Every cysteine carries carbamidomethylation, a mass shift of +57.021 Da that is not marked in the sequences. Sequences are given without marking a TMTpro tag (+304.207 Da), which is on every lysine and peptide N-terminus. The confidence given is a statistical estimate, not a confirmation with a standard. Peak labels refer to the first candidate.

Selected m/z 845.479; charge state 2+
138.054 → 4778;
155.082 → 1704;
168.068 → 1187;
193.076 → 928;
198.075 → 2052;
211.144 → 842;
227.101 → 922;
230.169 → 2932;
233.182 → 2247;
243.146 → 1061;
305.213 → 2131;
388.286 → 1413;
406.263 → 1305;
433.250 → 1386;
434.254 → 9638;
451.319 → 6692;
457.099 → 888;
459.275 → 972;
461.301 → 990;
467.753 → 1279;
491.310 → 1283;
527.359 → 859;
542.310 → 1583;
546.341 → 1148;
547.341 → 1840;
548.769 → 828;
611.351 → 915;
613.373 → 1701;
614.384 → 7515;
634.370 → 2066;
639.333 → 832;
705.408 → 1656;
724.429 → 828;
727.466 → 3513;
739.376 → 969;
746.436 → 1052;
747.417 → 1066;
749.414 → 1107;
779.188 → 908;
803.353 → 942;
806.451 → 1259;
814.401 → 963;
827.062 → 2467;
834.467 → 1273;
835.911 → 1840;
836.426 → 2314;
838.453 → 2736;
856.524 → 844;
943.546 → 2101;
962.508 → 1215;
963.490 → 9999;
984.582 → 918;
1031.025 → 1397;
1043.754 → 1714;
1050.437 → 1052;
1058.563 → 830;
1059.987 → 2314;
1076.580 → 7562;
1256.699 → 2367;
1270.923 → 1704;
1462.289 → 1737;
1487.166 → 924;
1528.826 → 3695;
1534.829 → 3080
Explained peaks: 451.32 y1, 614.38 y2, 727.47 y3, 856.52 y4, 1256.70 y8, 434.25 b1, 547.34 b2, 634.37 b3, 705.41 b4, 834.47 b5, 963.49 b6, 1076.58 b7, 1058.56 b7-H2O, 406.26 a1, 806.45 a5, 305.21 whole tag
Interpretation: ELSAEELYK 99%
PTMs: only the fixed ones
Molecular formula: C64[13C]14H126N12[15N]4O24
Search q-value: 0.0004
From protein: Eukaryotic translation initiation factor 4 gamma 3 (EIF4G3, O43432)
Location: 1420-1428
Taxon: Homo sapiens
Observed mass: 1688.943 Da

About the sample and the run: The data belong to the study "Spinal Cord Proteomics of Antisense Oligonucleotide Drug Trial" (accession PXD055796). The origin of the sample is Homo sapiens. Experimental condition: run type: fraction series; material: spinal cord tissue; extract: high-pH reversed-phase peptide fraction; fraction: 62. Protein digestion was performed with trypsin. The instrument in this experiment was Orbitrap Astral; ions were fragmented by HCD.